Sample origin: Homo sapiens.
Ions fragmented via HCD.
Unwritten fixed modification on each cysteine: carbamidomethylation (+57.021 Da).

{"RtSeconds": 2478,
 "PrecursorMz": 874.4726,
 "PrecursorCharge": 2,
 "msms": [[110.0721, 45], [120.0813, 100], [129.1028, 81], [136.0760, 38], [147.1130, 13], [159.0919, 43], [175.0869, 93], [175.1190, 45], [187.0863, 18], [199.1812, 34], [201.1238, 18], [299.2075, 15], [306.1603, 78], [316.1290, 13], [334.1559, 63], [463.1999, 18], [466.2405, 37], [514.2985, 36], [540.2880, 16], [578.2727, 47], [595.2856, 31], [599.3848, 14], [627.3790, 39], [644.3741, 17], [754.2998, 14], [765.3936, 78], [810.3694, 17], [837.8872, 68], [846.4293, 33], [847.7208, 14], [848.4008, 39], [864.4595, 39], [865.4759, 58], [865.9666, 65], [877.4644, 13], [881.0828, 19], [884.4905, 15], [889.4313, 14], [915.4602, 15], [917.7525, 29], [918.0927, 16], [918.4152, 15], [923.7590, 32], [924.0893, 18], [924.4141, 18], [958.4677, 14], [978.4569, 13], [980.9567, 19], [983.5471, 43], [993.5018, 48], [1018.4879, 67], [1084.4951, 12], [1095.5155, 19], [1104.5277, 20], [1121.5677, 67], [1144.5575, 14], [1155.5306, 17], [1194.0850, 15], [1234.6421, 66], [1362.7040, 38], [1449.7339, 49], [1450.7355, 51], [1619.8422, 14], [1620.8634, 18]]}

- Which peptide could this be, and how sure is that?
  KGLSGALQEVGIEFSGR [secure, 99%]

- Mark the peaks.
  120.0813 [Imm-F]; 175.1190 [y1]; 201.1238 [int. LS]; 299.2075 [b3]; 466.2405 [y4]; 514.2985 [b6]; 595.2856 [y5]; 599.3848 [a7]; 627.3790 [b7]; 765.3936 [y7]; 864.4595 [y8]; 865.4759 [parent-H2O²⁺]; 865.9666 [parent-NH3²⁺]; 884.4905 [b9]; 983.5471 [b10]; 993.5018 [y9]; 1104.5277 [y10-NH3]; 1121.5677 [y10]; 1234.6421 [y11]; 1362.7040 [y13]; 1449.7339 [y14]; 1450.7355 [y14 isotope]; 1619.8422 [y16]

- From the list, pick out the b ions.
  b3, b6, b7, b9 and b10.

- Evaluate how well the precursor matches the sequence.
  The theoretical m/z is 874.4705, which gives an error of +2.4 ppm.

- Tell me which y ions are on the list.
  y1, y4, y5, y7, y8, y9, y10, y11, y13, y14 and y16.

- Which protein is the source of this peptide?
  ERI1 exoribonuclease 2 (ERI2, A8K979), residues 195 to 211.